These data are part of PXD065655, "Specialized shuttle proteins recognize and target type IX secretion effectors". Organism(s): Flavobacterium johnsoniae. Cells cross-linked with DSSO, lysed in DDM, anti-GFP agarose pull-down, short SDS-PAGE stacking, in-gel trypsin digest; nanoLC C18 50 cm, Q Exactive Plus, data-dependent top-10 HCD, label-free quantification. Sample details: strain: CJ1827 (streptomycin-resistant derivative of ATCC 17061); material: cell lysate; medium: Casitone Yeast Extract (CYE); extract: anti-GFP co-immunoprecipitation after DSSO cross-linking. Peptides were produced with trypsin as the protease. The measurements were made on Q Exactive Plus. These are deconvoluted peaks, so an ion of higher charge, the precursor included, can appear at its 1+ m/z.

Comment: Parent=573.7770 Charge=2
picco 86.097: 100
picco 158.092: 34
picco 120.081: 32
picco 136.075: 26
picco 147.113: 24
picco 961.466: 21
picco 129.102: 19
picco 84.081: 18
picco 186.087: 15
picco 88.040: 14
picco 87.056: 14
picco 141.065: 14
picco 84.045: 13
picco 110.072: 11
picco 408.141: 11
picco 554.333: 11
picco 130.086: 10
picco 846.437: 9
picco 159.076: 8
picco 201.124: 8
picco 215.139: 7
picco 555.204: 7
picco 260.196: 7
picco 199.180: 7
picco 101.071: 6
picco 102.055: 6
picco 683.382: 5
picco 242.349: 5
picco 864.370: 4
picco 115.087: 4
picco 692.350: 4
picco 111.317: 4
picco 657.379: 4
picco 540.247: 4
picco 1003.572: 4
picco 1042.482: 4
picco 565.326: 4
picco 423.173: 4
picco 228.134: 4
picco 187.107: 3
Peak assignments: 147.113 [y1 +K]; 260.196 [y2 +L]; 554.333 [y4 +FF]; 683.382 [y5 +E]; 846.437 [y6 +Y]; 961.466 [y7 +D]; 186.087 [b2 +NA]; 129.102 [y1-H2O]; 130.086 [y1-NH3]; 87.056 [a1]; 158.092 [a2]; 408.141 [DYE internal]; 555.204 [DYEF internal]; 84.045 [imm. E-H2O]; 84.081 [imm. K-NH3]; 86.097 [imm. L/I]; 88.040 [imm. D]; 102.055 [imm. E]; 120.081 [imm. F]; 136.075 [imm. Y]
Peptide: NADYEFFLK
Estimated confidence: high
Modified residues: none
Calculated monoisotopic mass: 1145.5393 Da
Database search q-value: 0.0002
Taxon: Flavobacterium johnsoniae
Observed mass: 1145.539 Da
Order not shown by the fragments: N1-A2